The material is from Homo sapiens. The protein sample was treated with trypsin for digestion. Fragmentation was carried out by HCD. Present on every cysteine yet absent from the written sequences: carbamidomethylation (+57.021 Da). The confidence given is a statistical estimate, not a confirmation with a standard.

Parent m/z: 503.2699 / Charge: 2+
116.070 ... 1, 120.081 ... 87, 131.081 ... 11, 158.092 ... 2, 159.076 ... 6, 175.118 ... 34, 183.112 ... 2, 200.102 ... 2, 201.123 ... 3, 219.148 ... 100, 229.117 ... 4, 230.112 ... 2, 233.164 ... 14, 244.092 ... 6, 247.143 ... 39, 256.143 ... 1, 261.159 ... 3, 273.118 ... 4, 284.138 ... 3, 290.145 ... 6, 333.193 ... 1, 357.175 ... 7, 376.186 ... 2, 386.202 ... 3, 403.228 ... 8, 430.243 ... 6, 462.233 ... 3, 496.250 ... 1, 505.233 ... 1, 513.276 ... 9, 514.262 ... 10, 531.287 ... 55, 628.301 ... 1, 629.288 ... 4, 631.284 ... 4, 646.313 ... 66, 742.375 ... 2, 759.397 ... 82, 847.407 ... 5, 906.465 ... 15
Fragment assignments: immonium F 120.081, y1-NH3+ 158.092, y1+ 175.118, int(ID-CO) 201.123, a2+ 219.148, int(ID) 229.117, int(FI-CO) 233.164, int(DQ) 244.092, b2+ 247.143, int(FI) 261.159, y2-NH3+ 273.118, y2+ 290.145, int(IDQ) 357.175, int(FID) 376.186, y3-NH3+ 386.202, y3+ 403.228, y4-H2O+ 513.276, y4-NH3+ 514.262, y4+ 531.287, y5-H2O+ 628.301, y5-NH3+ 629.288, y5+ 646.313, y6-NH3+ 742.375, y6+ 759.397, y7+ 906.465
Candidates:
- VFIDQIN[Deamidated]R	0.99
PTMs: deamidation on N7 | Theoretical neutral mass: 1004.5291 Da | Intensity explained: 92% | Bond coverage: 7 of 7 | Measured neutral mass: 1004.525 Da | Residues whose order the peaks leave open: none